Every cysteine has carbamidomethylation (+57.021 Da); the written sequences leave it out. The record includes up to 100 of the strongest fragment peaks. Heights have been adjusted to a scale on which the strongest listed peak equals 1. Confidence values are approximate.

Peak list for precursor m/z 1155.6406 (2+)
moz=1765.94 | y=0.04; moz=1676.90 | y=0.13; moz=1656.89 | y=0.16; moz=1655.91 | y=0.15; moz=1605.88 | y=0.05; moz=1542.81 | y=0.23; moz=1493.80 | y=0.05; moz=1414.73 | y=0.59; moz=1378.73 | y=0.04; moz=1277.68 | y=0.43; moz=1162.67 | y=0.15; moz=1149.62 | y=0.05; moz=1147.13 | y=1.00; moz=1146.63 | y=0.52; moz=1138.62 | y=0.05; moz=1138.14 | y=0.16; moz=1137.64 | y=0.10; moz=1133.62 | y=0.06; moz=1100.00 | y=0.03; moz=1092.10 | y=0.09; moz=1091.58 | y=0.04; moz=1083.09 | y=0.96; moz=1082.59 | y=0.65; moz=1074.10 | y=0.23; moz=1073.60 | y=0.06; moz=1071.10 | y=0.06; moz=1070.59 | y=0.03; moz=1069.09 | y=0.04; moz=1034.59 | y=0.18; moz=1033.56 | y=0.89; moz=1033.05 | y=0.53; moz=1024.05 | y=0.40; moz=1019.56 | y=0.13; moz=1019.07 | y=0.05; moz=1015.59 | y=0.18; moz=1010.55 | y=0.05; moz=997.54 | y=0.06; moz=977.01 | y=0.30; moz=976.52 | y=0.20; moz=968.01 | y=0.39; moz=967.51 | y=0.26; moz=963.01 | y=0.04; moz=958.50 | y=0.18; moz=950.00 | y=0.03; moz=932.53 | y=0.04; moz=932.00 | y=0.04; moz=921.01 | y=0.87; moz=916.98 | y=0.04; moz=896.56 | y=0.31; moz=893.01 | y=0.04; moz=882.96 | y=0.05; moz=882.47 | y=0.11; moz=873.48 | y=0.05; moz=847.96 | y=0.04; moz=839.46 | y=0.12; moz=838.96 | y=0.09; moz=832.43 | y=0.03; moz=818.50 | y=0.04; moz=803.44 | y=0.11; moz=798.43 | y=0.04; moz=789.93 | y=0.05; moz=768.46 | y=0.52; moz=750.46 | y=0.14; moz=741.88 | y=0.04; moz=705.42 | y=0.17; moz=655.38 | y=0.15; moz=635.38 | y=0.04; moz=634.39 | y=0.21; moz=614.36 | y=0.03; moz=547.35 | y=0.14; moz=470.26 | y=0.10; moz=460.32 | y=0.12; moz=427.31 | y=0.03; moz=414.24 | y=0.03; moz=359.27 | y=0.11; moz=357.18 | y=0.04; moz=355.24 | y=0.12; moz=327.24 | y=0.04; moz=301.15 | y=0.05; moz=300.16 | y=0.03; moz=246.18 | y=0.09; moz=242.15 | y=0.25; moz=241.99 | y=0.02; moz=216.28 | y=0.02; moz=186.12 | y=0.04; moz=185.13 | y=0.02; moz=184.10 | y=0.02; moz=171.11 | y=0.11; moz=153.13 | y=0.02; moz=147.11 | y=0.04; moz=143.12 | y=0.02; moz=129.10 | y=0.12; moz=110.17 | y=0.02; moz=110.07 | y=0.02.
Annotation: y1 +K (147.11), y2 +V (246.18), y3 +I (359.27), y4 +T (460.32), y5 +S (547.35), y6 +S (634.39), y7 +A (705.42), y8 +L (818.50), y13 (1414.73), y14 +K (1542.81), y15 +L (1655.91), y17²⁺ +GK (921.01), y20²⁺ +ALD (1070.59), b2 +GL (171.11), b3 +A (242.15), b4 +L (355.24), b5 +D (470.26), b7 +GK (655.38), b8 +L (768.46), b9 +K (896.56), b11 +HE (1162.67), b12 +D (1277.68), b13 +T (1378.73), b15 +NL (1605.88), b15²⁺ (803.44), b16 +A (1676.90), b16²⁺ (838.96), b17²⁺ +S (882.47), b19²⁺ +ST (976.52), b20²⁺ +I (1033.05), b21²⁺ +V (1082.59), y1-H2O (129.10), y10-H2O (1015.59), b8-H2O (750.46), b17-H2O²⁺ (873.48), b18-H2O²⁺ (916.98), b19-H2O²⁺ (967.51), b19-NH3²⁺ (968.01), b20-H2O²⁺ (1024.05), b21-H2O²⁺ (1073.60), a2 (143.12), a4 (327.24), p-H2O²⁺ (1146.63), p-NH3²⁺ (1147.13), int LA (185.13), int GK (186.12), int ALD (300.16), int DGK (301.15), int ALDG (357.18), int LDGK (414.24), H immonium (110.07), b16²⁺ iso1 (839.46), b20²⁺ iso1 (1033.56), y20²⁺ iso1 (1071.10), b21²⁺ iso1 (1083.09)
Leading candidate: GLALDGKLKHEDTNLASSTIVK
P(correct): 0.99
Modified residues: none
Monoisotopic mass: 2309.2591 Da
Precursor error: +3.3 ppm
Cleavages seen: 18 of 21
Protein: Beta-arrestin-2 (ARRB2, P32121)
Protein positions: 287-308
Observed mass: 2309.267 Da
Residues whose order the peaks leave open: G1-L2, G6-K7, H10-E11

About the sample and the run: organism=Homo sapiens. Enzyme: trypsin. Fragmentation mode: HCD.